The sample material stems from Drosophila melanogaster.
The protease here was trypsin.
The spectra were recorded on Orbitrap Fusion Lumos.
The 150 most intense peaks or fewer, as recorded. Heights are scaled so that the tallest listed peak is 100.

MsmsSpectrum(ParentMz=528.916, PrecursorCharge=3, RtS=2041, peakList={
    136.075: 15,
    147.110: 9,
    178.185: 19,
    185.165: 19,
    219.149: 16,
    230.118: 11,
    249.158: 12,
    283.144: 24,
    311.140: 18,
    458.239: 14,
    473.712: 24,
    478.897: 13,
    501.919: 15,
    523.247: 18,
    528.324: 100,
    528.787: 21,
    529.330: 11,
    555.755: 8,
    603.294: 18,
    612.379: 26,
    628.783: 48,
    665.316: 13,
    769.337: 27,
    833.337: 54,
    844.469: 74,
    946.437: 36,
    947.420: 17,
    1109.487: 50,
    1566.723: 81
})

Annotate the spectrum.
147.110 [y1] | 603.294 [y5] | 833.337 [y7] | 946.437 [y8] | 473.712 [y8++] | 1109.487 [y9] | 628.783 [y10++] | 458.239 [b4-H2O] | 523.247 [p-NH3+++] | 136.075 [imm Y]

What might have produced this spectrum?
1. QTVFYLDDHM(+15.99)TAK (near certain)

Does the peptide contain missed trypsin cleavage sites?
No missed sites.